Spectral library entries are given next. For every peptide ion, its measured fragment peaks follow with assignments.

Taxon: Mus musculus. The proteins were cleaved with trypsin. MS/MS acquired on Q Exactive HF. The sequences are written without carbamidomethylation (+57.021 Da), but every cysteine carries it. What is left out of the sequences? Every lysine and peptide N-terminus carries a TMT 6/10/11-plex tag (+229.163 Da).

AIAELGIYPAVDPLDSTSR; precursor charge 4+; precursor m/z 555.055
120.081  751
136.076  998 (immonium Y)
141.102  225 (int PA-CO)
169.097  459 (int PA)
183.149  210
230.170  273 (tag ion)
275.175  141
301.207  217 (b1)
383.192  243 (int PAVD)
386.297  147 (a2)
390.202  180
414.291  546 (b2)
450.231  682 (y4)
485.328  240 (b3)
565.257  441 (y5)
614.371  829 (b4)
710.966  175
727.455  259 (b5)
775.394  714 (y7)
784.476  999 (b6)
How sure: confident

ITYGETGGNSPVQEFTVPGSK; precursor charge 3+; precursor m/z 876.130
120.081  143 (immonium F)
136.076  66 (immonium Y)
155.082  83
169.134  121
171.113  40
176.160  84
188.160  125
197.128  87
212.448  276
230.170  999 (tag ion)
231.113  77
237.134  91
258.108  38
287.191  78
293.124  73
301.207  36
304.028  50
315.259  34 (a1)
325.187  99 (int PVQ)
331.217  91
343.254  148 (b1)
359.213  92
372.281  85
376.275  454 (y1)
390.750  34
400.276  206
404.747  33
414.291  34
444.302  71 (b2)
454.230  59 (int PVQE)
463.307  70 (y2)
470.203  34
473.256  214
477.323  96
489.359  92
513.360  137
520.329  142 (y3)
558.345  142
580.365  99
584.397  146
586.339  118
596.296  61
605.300  36
617.382  896 (y4)
653.417  83
671.429  197
699.423  101 (y5-NH3)
736.440  70
756.445  93
765.434  39 (a5)
793.428  140 (b5)
809.492  69
865.479  223
866.483  230 (a6)
885.489  39
886.489  69
894.476  63 (b6)
951.499  65 (b7)
1008.519  74 (b8)
1052.546  69
1122.559  121 (b9)
1181.600  34 (a10)
1191.583  34 (b10-H2O)
1209.592  141 (b10)
How sure: confident

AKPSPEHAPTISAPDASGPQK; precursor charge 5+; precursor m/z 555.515
155.082  117 (int GP)
171.113  108 (int PT-CO)
176.160  46
181.097  108 (int PT-H2O)
185.092  113 (int PS)
188.160  55
199.108  165 (int PT)
212.651  51
213.087  507 (int PD)
226.119  95 (int PQ)
230.170  627 (tag ion)
238.119  48
284.124  171 (int APD)
292.684  151 (y3-NH3(2+))
294.181  49
301.197  455 (y3(2+))
329.708  51 (y4(2+))
329.736  58 (b2(2+))
335.135  50
353.145  82
376.275  999 (y1)
381.213  125
393.241  52
399.223  44 (int PTIS)
402.573  387 (b7(3+))
416.235  48
421.779  172 (b4(2+))
426.252  232 (b8(3+))
473.328  192
486.282  249
486.324  60 (y2-H2O)
487.308  396 (y2-NH3)
492.285  175 (b10(3+))
504.334  624 (y2)
506.831  114
515.837  92
520.649  67
520.829  154
534.325  90
534.826  928 (b6(2+))
552.987  245
581.362  53
589.358  408
601.387  318 (y3)
602.854  51
603.356  877 (b7(2+))
620.310  49
624.877  124
638.374  86
638.874  759 (b8(2+))
658.408  150 (y4)
658.464  100 (b2)
728.919  77 (b10-H2O(2+))
734.398  46
737.925  50 (b10(2+))
745.440  57 (y5)
828.977  65 (b12-H2O(2+))
880.503  49
951.544  156
952.542  247
953.468  66
1040.650  50 (a6)
1068.645  115 (b6)
1205.702  56 (b7)
How sure: confident